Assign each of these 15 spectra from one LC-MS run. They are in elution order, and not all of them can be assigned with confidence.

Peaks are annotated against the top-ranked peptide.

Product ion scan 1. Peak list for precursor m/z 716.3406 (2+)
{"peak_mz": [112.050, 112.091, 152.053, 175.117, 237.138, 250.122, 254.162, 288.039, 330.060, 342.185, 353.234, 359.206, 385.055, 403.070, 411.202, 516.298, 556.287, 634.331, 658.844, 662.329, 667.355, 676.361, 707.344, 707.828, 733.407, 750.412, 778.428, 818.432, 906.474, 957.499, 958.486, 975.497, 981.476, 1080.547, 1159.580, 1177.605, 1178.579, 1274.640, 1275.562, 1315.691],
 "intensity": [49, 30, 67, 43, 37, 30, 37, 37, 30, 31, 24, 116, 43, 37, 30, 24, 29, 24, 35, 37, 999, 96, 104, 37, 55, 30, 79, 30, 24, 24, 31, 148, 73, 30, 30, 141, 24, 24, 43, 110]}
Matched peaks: 175.117 (y1), 237.138 (b2-NH3), 254.162 (b2), 342.185 (y3-NH3), 353.234 (b3), 359.206 (y3), 516.298 (b4), 556.287 (y5-H3PO4), 662.329 (b5-NH3), 667.355 (p-H3PO4 2+), 707.344 (p-H2O 2+), 707.828 (p-NH3 2+), 778.428 (b6), 818.432 (y7-H3PO4), 906.474 (b7), 975.497 (b8-H3PO4), 981.476 (y8-H3PO4), 1080.547 (y9-H3PO4), 1159.580 (b10-H3PO4), 1177.605 (y10-H3PO4), 1275.562 (y10)
Plausible peptides:
1. RPVYYVQS(+79.97)PSR, very strong
Modified residues: phosphorylation on S8
Calculated monoisotopic mass: 1430.6708 Da
Residues whose order the peaks leave open: Y5-V6, P9-S10

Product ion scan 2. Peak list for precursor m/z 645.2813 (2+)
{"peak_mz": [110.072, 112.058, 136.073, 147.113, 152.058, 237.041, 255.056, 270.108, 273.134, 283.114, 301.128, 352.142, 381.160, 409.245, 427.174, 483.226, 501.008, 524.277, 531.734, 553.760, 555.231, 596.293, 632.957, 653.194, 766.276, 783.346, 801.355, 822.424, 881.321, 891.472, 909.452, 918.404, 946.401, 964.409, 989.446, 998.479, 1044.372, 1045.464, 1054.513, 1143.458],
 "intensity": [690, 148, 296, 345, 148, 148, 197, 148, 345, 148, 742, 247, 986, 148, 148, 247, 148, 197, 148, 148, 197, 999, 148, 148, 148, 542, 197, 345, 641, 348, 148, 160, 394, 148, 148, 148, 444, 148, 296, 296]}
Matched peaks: 110.072 (imm H), 136.073 (imm Y), 147.113 (y1), 273.134 (a2), 283.114 (b2-H2O), 301.128 (b2), 409.245 (y3), 427.174 (b4-H3PO4), 524.277 (y4), 555.231 (b5-H3PO4), 596.293 (p-H3PO4 2+), 653.194 (b5), 766.276 (b6), 783.346 (b7-H3PO4), 822.424 (y7), 881.321 (b7), 891.472 (y8-H3PO4), 946.401 (b8-H3PO4), 989.446 (y8), 1044.372 (b8), 1045.464 (b9-H3PO4), 1054.513 (y9-H3PO4), 1143.458 (b9)
Plausible peptides:
1. HYS(+79.97)GQLDYVK, very strong
Modified residues: phosphorylation on S3
Calculated monoisotopic mass: 1288.5489 Da
Residues whose order the peaks leave open: H1-Y2, G4-Q5

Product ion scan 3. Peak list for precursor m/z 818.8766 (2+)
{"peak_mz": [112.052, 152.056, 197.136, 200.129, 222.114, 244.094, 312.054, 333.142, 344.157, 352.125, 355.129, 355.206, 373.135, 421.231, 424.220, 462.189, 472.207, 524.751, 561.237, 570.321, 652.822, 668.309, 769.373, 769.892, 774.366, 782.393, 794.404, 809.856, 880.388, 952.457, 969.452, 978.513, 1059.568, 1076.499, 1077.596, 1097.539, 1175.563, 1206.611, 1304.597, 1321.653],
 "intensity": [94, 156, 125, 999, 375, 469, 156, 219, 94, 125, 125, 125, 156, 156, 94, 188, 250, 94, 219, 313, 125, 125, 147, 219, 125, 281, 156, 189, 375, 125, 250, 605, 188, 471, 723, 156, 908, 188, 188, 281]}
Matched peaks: 244.094 (DQ internal), 333.142 (y3), 352.125 (b3), 355.129 (EDQ-H2O internal), 355.206 (b4-H3PO4), 373.135 (EDQ internal), 462.189 (y4), 472.207 (VEDQ internal), 561.237 (y5), 570.321 (b6-H3PO4), 652.822 (b12 2+), 668.309 (b6), 769.892 (p-H3PO4 2+), 774.366 (b14 2+), 782.393 (b8-H3PO4), 809.856 (p-H2O 2+), 880.388 (b8), 952.457 (y9-NH3), 969.452 (y9), 978.513 (b10-H3PO4), 1076.499 (b10), 1077.596 (b11-H3PO4), 1097.539 (y10), 1175.563 (b11), 1206.611 (b12-H3PO4), 1304.597 (b12), 1321.653 (b13-H3PO4)
Plausible peptides:
1. ALS(+79.97)TSKPDPVVEDQA, moderate
2. ALSTS(+79.97)KPDPVVEDQA, very weak
3. ALST(+79.97)SKPDPVVEDQA, very weak

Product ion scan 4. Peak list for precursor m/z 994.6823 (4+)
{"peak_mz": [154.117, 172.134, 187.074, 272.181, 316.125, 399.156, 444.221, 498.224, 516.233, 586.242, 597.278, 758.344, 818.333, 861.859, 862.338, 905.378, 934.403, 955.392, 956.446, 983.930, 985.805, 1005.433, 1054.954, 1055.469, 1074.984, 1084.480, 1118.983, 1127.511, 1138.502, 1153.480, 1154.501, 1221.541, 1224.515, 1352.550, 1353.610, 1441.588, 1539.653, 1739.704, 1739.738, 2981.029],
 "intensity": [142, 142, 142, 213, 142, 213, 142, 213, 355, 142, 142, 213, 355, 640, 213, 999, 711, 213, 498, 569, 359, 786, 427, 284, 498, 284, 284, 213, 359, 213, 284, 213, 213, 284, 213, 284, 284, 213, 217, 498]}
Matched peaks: 187.074 (b2), 272.181 (y2), 316.125 (b3), 399.156 (b4-H2O), 498.224 (b5-H2O), 516.233 (b5), 586.242 (PTEEE internal), 758.344 (b7), 818.333 (y14 2+), 861.859 (y15 2+), 905.378 (y16 2+), 934.403 (b17 2+), 956.446 (y18-H3PO4 2+), 983.930 (b18 2+), 1005.433 (y18 2+), 1054.954 (y19 2+), 1055.469 (y19 2+ 13C), 1074.984 (b20-H2O 2+), 1118.983 (y20 2+), 1127.511 (b21 2+), 1138.502 (y10-H3PO4), 1154.501 (y21 2+), 1539.653 (b14), 1739.738 (b16)
Plausible peptides:
1. DAETVNQTSHPTEEEAQVTVSSNADVEDS(+79.97)HETVSPR, weak
2. DAETVNQTSHPTEEEAQVTVSSNADVEDSHETVS(+79.97)PR, very weak
3. DAETVNQTSHPTEEEAQVTVSSNADVEDSHET(+79.97)VSPR, very weak

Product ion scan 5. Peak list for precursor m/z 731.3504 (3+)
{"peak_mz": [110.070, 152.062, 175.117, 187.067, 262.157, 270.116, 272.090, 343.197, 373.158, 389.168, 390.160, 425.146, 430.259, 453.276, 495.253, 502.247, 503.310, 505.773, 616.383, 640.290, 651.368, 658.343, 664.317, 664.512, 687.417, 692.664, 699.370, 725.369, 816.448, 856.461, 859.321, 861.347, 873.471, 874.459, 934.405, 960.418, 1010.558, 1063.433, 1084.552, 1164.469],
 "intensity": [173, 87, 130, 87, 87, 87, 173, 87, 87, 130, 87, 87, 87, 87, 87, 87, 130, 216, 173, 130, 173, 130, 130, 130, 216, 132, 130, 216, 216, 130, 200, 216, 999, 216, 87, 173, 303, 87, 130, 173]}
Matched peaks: 110.070 (imm H), 175.117 (y1), 262.157 (y2), 503.310 (y4), 505.773 (y9 2+), 616.383 (y5), 640.290 (b6-H3PO4), 687.417 (y6), 725.369 (p-H2O 3+), 816.448 (y7), 856.461 (y8-NH3), 873.471 (y8), 874.459 (y8 13C), 934.405 (b8-H2O), 1010.558 (y9), 1063.433 (b9-H2O), 1084.552 (b10-H3PO4), 1164.469 (b10-H2O)
Plausible peptides:
1. TRSS(+79.97)PELTETHGEALLQSR, weak
2. TRS(+79.97)SPELTETHGEALLQSR, very weak
3. T(+79.97)RSSPELTETHGEALLQSR, very weak

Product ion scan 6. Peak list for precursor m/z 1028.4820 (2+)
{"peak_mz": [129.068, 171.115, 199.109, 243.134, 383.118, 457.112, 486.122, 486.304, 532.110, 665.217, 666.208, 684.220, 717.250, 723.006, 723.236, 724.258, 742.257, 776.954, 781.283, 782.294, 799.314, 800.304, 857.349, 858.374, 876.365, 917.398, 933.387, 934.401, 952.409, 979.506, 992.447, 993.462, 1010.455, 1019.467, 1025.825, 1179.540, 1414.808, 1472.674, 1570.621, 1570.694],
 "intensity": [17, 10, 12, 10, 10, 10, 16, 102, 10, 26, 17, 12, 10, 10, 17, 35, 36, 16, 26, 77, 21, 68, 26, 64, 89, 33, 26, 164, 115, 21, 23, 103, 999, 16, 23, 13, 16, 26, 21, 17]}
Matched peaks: 486.304 (y4), 979.506 (p-H3PO4 2+), 1019.467 (p-H2O 2+), 1414.808 (y13), 1472.674 (b16-H3PO4), 1570.694 (b16)
Plausible peptides:
1. S(+79.97)SGSGEGNSSVLDSIIPLTR, very weak
2. SSGSGEGNSSVLDS(+79.97)IIPLTR, very weak
3. SSGS(+79.97)GEGNSSVLDSIIPLTR, very weak
4. SSGSGEGNSS(+79.97)VLDSIIPLTR, very weak

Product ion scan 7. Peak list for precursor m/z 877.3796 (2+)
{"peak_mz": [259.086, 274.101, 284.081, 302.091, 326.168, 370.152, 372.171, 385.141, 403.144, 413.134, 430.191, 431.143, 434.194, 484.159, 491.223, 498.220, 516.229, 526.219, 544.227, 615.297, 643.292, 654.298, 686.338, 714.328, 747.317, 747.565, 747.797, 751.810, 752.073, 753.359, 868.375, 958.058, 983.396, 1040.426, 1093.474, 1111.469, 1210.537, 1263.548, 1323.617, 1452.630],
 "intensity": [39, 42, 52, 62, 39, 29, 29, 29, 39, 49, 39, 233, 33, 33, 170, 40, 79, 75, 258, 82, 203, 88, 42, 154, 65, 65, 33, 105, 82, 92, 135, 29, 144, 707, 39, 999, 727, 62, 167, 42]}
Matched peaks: 372.171 (b4), 526.219 (b6-H2O), 544.227 (b6), 615.297 (a7), 643.292 (b7), 686.338 (a8), 714.328 (b8), 747.317 (y12-NH3 2+), 868.375 (p-H2O 2+), 1040.426 (y7), 1093.474 (y8-H2O), 1111.469 (y8), 1210.537 (y9)
Plausible peptides:
1. AGDKDGVAY(+79.97)T(+79.97)LVTQR, very weak
2. AGDKDGVAYT(+79.97)LVT(+79.97)QR, very weak
3. AGDKDGVAY(+79.97)TLVT(+79.97)QR, very weak

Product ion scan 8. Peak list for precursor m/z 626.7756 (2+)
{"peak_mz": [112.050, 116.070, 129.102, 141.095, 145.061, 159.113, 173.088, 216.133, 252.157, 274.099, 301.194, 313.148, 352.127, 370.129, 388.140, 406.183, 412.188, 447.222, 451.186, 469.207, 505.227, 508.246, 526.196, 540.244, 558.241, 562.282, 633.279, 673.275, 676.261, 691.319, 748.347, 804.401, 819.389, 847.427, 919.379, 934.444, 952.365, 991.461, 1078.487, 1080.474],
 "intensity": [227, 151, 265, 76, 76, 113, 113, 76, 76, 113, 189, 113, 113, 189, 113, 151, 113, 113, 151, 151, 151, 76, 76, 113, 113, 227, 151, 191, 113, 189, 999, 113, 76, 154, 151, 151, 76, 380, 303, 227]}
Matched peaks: 406.183 (y6-NH3 2+), 447.222 (b8-H3PO4 2+), 991.461 (y7), 1078.487 (y8)
Plausible peptides:
1. SSSYSRS(+79.97)RSR, very weak
2. SSSYS(+79.97)RSRSR, very weak
3. SSSYSRSRS(+79.97)R, very weak
4. SSSY(+79.97)SRSRSR, very weak

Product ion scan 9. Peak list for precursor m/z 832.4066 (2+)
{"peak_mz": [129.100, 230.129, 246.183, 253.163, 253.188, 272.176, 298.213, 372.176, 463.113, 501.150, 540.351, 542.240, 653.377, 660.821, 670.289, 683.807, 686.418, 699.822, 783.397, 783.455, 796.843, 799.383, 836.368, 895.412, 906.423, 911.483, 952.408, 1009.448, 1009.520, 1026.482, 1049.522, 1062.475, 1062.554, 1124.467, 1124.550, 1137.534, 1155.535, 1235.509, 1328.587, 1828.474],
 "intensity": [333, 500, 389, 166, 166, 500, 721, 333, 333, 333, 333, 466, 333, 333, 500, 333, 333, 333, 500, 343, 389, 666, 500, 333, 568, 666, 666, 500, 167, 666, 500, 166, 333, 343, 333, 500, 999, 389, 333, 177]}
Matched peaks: 272.176 (y2), 298.213 (b3), 540.351 (b5), 683.807 (y13 2+), 783.397 (p-H3PO4 2+), 895.412 (y8), 911.483 (y10-H3PO4), 952.408 (y9), 1009.448 (y10), 1026.482 (y11-H3PO4), 1049.522 (b11-H2O), 1124.467 (y11), 1137.534 (b12-NH3), 1155.535 (y12-H3PO4), 1235.509 (y12-H2O)
Plausible peptides:
1. ALLIEDGGGLQSAS(+79.97)PR, moderate
2. ALLIEDGGGLQS(+79.97)ASPR, very weak

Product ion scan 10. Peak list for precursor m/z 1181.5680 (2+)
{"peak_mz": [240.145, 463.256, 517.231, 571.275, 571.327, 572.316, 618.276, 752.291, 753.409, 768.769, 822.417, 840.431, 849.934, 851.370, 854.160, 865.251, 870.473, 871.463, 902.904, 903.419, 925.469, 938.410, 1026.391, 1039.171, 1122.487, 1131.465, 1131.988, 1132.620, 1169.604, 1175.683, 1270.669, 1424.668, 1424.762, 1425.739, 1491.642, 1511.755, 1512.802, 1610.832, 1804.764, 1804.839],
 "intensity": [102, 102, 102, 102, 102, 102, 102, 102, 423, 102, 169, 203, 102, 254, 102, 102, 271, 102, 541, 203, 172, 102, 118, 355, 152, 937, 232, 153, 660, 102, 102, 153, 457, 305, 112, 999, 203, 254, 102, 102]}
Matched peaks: 571.327 (y5), 752.291 (b7), 753.409 (b8-H3PO4), 840.431 (b9-H3PO4), 851.370 (b8), 870.473 (y8), 871.463 (y8 13C), 925.469 (y19 2+), 938.410 (b9), 1132.620 (p-H3PO4 2+), 1169.604 (y11), 1270.669 (y12), 1424.762 (y14), 1511.755 (y15), 1610.832 (y16)
Plausible peptides:
1. S(+79.97)LTMPAAVSPGTPTTPTTPTTPR, moderate
2. SLT(+79.97)MPAAVSPGTPTTPTTPTTPR, very weak

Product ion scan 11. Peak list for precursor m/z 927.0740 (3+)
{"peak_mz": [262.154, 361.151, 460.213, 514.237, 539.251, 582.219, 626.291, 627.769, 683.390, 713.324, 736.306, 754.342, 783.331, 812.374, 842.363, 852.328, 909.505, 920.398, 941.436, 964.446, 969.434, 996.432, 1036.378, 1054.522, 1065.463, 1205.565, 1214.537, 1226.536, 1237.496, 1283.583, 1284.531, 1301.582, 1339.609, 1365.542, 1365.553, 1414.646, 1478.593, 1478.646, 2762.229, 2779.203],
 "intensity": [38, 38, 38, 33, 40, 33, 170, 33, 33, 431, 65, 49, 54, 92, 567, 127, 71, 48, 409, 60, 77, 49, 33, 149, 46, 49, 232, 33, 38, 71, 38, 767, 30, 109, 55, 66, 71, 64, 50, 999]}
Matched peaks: 262.154 (y2), 361.151 (ISC(+57.02) internal), 539.251 (y4), 626.291 (y5), 713.324 (y6), 754.342 (b7-H3PO4), 783.331 (b14 2+), 842.363 (y7), 852.328 (b7), 941.436 (y8), 964.446 (y17 2+), 969.434 (b17 2+), 1054.522 (y9), 1205.565 (y21 2+), 1214.537 (y10), 1237.496 (b11), 1283.583 (y11-H2O), 1284.531 (y11-NH3), 1301.582 (y11), 1339.609 (y23 2+), 1365.542 (b12), 1414.646 (y12), 1478.646 (b13), 2779.203 (p)
Plausible peptides:
1. TTS(+79.97)PNRDPSSNQISC(+57.02)LVESSYNSR, moderate
2. TT(+79.97)SPNRDPSSNQISC(+57.02)LVESSYNSR, very weak
3. T(+79.97)TSPNRDPSSNQISC(+57.02)LVESSYNSR, very weak

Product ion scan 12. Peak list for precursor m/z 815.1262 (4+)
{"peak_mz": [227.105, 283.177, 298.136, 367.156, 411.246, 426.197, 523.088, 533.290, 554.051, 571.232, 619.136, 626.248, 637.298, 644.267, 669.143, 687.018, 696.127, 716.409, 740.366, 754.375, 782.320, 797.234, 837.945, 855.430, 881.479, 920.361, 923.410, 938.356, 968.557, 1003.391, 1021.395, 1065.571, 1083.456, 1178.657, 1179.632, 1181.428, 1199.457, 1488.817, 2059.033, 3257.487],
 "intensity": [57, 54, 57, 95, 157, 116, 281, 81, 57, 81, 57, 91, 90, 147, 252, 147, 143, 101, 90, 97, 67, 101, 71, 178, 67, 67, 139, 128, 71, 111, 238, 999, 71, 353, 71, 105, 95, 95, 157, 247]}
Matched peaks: 227.105 (PE internal), 298.136 (PEA internal), 411.246 (y3), 533.290 (y9 2+), 571.232 (PEASAD internal), 644.267 (b6-H3PO4), 687.018 (y20 3+), 716.409 (y13 2+), 740.366 (y21 3+), 754.375 (y6), 837.945 (y16 2+), 855.430 (y7), 920.361 (b8-H2O), 938.356 (b8), 1021.395 (b9-H2O), 1065.571 (y9), 1178.657 (y10), 1181.428 (b10-H2O), 1199.457 (b10), 1488.817 (y14), 2059.033 (y20), 3257.487 (p)
Plausible peptides:
1. ESDRSS(+79.97)PVTC(+57.02)PEASADGPGVLPITIDDHVR, weak
2. ESDRS(+79.97)SPVTC(+57.02)PEASADGPGVLPITIDDHVR, very weak
3. ES(+79.97)DRSSPVTC(+57.02)PEASADGPGVLPITIDDHVR, very weak

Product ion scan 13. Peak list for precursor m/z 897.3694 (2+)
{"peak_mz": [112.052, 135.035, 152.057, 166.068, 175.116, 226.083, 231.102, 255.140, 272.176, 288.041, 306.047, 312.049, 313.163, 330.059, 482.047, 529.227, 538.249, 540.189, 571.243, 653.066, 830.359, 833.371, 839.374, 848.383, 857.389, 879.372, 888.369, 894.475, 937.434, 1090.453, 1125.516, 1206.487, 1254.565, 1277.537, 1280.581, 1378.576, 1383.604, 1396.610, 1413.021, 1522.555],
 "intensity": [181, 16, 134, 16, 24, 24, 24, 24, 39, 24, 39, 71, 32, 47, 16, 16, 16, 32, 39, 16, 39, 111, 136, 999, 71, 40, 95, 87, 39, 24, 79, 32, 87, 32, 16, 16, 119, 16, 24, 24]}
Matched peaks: 175.116 (y1), 255.140 (y2-NH3), 272.176 (y2), 313.163 (b3-H3PO4), 540.189 (b4), 571.243 (b5-H3PO4), 833.371 (y8-NH3), 848.383 (p-H3PO4 2+), 888.369 (p-H2O 2+), 937.434 (y9), 1125.516 (y11), 1206.487 (b12-H3PO4), 1254.565 (y12), 1277.537 (b13-H3PO4), 1383.604 (y13), 1522.555 (b14)
Plausible peptides:
1. RSS(+79.97)EESTSSESGAFPR, weak
2. RS(+79.97)SEESTSSESGAFPR, weak

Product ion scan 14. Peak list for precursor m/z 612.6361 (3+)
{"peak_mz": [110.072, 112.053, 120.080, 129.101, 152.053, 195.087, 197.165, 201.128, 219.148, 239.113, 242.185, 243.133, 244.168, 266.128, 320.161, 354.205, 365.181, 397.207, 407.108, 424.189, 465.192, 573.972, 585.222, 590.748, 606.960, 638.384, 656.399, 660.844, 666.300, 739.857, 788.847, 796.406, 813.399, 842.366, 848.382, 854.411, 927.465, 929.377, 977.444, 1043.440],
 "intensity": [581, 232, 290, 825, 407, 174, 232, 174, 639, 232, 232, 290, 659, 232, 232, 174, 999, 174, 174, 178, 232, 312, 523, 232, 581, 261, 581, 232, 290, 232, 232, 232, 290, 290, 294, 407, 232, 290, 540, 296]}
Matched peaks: 110.072 (imm H), 129.101 (y1-H2O), 239.113 (TH internal), 242.185 (b2), 243.133 (LE internal), 244.168 (y2), 354.205 (b3-NH3), 424.189 (ATHN internal), 465.192 (y9 2+), 585.222 (y5), 590.748 (y11 2+), 606.960 (p-NH3 3+), 638.384 (b6-H2O), 656.399 (b6), 660.844 (b13-H2O 2+), 788.847 (y15-H2O 2+), 796.406 (b16-H3PO4 2+), 842.366 (y8), 854.411 (y16 2+), 929.377 (y9), 1043.440 (y10)
Plausible peptides:
1. KLEIATHNSGSLSSS(+79.97)PK, moderate
2. KLEIATHNSGSLS(+79.97)SSPK, very weak
3. KLEIATHNSGSLSS(+79.97)SPK, very weak

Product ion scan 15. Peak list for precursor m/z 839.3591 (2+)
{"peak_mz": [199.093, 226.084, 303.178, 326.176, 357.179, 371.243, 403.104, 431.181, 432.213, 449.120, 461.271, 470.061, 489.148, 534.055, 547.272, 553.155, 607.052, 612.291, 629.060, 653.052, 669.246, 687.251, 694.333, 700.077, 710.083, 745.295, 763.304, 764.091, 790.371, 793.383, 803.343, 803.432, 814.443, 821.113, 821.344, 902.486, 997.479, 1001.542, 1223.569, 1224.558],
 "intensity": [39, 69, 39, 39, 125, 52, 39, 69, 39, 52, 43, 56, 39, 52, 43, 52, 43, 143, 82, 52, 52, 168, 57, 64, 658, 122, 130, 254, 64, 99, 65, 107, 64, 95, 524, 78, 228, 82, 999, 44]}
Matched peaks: 303.178 (y2), 357.179 (b4-H3PO4), 432.213 (y3), 612.291 (y10 2+), 694.333 (y5), 790.371 (p-H3PO4 2+), 793.383 (y6), 997.479 (y8), 1223.569 (y10), 1224.558 (y10 13C)
Plausible peptides:
1. S(+79.97)SSIPEGFVFDEQR, weak
2. SS(+79.97)SIPEGFVFDEQR, very weak
3. SSS(+79.97)IPEGFVFDEQR, very weak

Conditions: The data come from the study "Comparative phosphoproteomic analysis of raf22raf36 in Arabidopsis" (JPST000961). The biological source of the sample is Arabidopsis thaliana. Proteolysis was carried out with trypsin. Measurements were performed with TripleTOF 5600 as the instrument.